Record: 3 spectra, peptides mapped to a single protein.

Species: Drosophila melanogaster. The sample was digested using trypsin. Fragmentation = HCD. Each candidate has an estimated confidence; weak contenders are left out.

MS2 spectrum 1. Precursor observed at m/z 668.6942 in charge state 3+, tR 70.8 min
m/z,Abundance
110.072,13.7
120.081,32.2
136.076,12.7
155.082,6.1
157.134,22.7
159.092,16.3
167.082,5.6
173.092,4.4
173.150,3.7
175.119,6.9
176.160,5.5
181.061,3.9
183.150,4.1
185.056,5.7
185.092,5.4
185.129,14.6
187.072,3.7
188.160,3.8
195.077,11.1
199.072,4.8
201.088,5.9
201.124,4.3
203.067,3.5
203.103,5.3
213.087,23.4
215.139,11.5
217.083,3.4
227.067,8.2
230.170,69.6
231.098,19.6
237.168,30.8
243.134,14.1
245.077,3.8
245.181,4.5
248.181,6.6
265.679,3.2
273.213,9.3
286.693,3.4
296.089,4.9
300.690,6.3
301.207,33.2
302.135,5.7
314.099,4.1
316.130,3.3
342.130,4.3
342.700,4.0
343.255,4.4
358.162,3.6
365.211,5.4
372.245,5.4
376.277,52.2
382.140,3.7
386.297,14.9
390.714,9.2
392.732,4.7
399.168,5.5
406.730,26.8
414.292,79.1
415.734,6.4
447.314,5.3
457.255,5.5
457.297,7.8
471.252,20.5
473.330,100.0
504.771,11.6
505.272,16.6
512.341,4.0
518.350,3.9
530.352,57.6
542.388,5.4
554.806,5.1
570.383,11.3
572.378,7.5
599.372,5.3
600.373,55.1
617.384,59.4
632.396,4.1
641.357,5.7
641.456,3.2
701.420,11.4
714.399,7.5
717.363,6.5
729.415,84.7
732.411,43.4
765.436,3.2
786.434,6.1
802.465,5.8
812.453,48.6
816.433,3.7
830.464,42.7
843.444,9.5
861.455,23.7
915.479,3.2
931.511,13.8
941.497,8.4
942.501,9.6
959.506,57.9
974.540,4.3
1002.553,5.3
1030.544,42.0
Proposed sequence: [TMT6plex]-AIWETEALEDSGPK[TMT6plex]
Confidence: near certain
Fragment matches:
y1	376.277
y2	473.330
y2²⁺	237.168
y3	530.352
y3²⁺	265.679
y4	617.384
y5	732.411
y6	861.455
y7	974.540
b1	301.207
b2	414.292
b3	600.373
b4	729.415
b5	830.464
b6	959.506
b7	1030.544
y3-H2O	512.341
y4-H2O	599.372
y5-H2O	714.399
y6-H2O	843.444
b5-H2O	812.453
b6-H2O	941.497
a1	273.213
a2	386.297
a3	572.378
a4	701.420
a5	802.465
a6	931.511
a7	1002.553
internal GP	155.082
internal AL-CO	157.134
internal EA-CO	173.092
internal DS-H2O	185.056
internal AL	185.129
internal EA	201.088
internal DS	203.067
internal ET-CO	203.103
internal ET-H2O	213.087
internal LE-CO	215.139
internal ED-CO	217.083
internal ED-H2O	227.067
internal ET	231.098
internal LE	243.134
internal ED	245.077
internal TEA	302.135
internal WE	316.130
internal LED	358.162
imm W	159.092
intact tag	230.170
b6-H2O iso1	942.501

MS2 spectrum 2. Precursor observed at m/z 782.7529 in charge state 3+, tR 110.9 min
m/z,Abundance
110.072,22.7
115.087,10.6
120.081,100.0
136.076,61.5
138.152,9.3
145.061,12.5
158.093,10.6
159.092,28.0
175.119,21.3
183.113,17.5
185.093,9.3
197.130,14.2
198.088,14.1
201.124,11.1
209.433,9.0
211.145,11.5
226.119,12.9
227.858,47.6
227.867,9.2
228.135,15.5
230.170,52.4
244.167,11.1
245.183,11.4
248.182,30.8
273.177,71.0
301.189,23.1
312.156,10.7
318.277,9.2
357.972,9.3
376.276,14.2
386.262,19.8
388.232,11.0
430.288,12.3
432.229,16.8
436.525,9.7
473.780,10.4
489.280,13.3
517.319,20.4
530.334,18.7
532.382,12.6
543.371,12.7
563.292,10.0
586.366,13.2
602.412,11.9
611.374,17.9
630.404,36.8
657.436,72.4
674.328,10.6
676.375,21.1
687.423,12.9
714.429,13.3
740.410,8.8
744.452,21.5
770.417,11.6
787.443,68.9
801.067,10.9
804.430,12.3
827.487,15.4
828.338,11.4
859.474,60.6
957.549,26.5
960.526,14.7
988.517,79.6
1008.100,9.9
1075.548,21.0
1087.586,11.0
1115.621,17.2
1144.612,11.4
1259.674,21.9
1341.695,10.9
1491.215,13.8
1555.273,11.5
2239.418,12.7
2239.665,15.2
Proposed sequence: [TMT6plex]-VTSLGGDEVGSGTGIGQITGGVR
Confidence: near certain
Fragment matches:
y1	175.119
y4	388.232
y5	489.280
y8	787.443
y10	957.549
y12	1115.621
y14	1259.674
b2	430.288
b3	517.319
b4	630.404
b5	687.423
b6	744.452
b7	859.474
b8	988.517
b9	1087.586
b10	1144.612
y1-NH3	158.093
y8-NH3	770.417
a4	602.412
a8	960.526
internal LGG	228.135
intact tag	230.170

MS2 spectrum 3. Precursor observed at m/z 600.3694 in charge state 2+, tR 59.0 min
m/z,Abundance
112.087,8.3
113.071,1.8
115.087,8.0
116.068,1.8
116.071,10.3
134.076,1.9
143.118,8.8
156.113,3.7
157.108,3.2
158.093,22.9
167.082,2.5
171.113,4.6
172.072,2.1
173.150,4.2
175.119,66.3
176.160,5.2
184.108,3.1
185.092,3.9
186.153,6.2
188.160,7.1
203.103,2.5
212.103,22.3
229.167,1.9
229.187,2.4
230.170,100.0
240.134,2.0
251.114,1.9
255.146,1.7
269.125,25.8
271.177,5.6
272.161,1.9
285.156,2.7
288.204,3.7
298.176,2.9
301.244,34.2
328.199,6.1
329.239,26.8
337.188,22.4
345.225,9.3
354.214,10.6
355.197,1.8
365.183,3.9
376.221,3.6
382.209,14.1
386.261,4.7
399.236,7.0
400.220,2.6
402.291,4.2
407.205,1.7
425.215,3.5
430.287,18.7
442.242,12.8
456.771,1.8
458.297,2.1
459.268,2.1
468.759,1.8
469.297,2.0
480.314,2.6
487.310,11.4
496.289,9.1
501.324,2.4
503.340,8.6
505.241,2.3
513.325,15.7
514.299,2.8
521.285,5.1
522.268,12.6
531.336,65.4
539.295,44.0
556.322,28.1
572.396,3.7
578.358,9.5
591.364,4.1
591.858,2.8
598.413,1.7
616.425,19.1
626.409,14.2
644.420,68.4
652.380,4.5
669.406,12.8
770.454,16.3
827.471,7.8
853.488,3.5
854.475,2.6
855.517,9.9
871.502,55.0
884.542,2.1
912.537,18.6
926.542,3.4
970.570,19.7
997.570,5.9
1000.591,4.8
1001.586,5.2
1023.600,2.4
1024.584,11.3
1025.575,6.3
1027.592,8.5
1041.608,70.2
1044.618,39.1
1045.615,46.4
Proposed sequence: [TMT6plex]-VTTLPNGLR
Confidence: near certain
Fragment matches:
y1	175.119
y2	288.204
y3	345.225
y4	459.268
y5	556.322
y6	669.406
y7	770.454
y8	871.502
b1	329.239
b2	430.287
b3	531.336
b4	644.420
b6	855.517
b7	912.537
y1-H2O	157.108
y1-NH3	158.093
y2-NH3	271.177
y3-NH3	328.199
y4-NH3	442.242
y5-NH3	539.295
y6-NH3	652.380
y8-H2O	853.488
y8-NH3	854.475
b3-H2O	513.325
b4-H2O	626.409
a1	301.244
a2	402.291
a3	503.340
a4	616.425
a7	884.542
precursor-H2O²⁺	591.364
precursor-NH3²⁺	591.858
internal GL-CO	143.118
internal GL	171.113
internal NG	172.072
internal PN-CO	184.108
internal TT-H2O	185.092
internal TT	203.103
internal PN	212.103
internal PNG	269.125
internal NGL	285.156
internal LPNG	382.209
imm R-NH3	112.087
intact tag	230.170

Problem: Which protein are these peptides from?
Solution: Mitochondrial-processing peptidase subunit alpha (Mppa, Q7K3W2).

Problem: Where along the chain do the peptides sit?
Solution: VTSLGGDEVGSGTGIGQITGGVR (28-50), VTTLPNGLR (96-104), AIWETEALEDSGPK (303-316).

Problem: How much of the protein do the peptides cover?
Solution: The coverage comes to 46 of 556 residues, or 8%.